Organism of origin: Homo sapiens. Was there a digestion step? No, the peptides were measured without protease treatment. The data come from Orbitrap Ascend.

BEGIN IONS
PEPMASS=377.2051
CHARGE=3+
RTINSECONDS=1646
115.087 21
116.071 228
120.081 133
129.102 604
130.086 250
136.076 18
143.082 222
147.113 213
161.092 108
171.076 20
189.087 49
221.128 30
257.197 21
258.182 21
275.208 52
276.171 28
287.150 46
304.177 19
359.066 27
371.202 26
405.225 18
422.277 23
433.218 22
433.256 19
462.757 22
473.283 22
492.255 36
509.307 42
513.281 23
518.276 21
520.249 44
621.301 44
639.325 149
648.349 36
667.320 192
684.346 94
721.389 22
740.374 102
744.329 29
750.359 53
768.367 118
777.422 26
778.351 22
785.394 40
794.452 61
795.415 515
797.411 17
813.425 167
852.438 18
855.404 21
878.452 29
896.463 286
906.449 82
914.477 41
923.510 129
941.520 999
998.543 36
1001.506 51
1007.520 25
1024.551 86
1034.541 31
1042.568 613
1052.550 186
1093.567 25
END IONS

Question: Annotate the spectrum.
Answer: 147.113 = y1 +K; 275.208 = y2 +K; 422.277 = y3 +F; 509.307 = y4 +S; 794.452 = y6 +RE; 941.520 = y7 +F; 1042.568 = y8 +T; 189.087 = b2 +ST; 492.255 = b4 +FR; 621.301 = b5 +E; 855.404 = b7 +SF; 129.102 = y1-H2O; 130.086 = y1-NH3; 257.197 = y2-H2O; 258.182 = y2-NH3; 777.422 = y6-NH3; 923.510 = y7-H2O; 1024.551 = y8-H2O; 171.076 = b2-H2O; 161.092 = a2; 371.202 = parent-H2O 3+; 276.171 = int(FK); 304.177 = int(FR); 405.225 = int(TFR); 433.218 = int(FRE); 520.249 = int(FRES); 120.081 = imm(F)

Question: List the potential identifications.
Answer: STFRESFKK (confident)

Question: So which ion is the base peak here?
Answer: m/z 941.520 is y7: the last 7 residues (FRESFKK), charge 1+.

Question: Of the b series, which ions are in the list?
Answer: b2, b4, b5 and b7.

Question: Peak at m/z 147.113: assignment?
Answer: That peak, m/z 147.113, is y1: the last residue (K), charge 1+.

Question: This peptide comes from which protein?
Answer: Nuclear autoantigen Sp-100 (SP100, P23497), residues 389 to 397.